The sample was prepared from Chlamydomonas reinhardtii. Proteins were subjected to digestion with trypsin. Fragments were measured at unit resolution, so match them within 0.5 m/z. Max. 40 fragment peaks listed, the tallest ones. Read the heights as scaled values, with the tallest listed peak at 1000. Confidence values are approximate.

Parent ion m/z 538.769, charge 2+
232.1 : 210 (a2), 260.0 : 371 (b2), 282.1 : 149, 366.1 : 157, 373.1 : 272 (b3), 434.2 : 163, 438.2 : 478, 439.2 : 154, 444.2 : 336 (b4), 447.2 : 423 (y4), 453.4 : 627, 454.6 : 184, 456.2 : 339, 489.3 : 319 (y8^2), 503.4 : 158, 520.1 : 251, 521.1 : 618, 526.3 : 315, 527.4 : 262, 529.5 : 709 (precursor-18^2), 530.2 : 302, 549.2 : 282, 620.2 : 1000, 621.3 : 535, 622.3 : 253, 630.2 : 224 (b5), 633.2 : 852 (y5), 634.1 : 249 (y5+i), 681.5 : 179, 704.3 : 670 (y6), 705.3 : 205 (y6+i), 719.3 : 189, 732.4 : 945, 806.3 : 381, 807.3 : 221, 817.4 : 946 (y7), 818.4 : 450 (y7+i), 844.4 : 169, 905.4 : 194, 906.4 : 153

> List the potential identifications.
VC[+57.0215]LAWSNAR (99%)

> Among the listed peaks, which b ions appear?
b2, b3, b4 and b5.

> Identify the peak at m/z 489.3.
mz=489.3; ion=y8^2; description=the last 8 residues (CLAWSNAR), charge 2+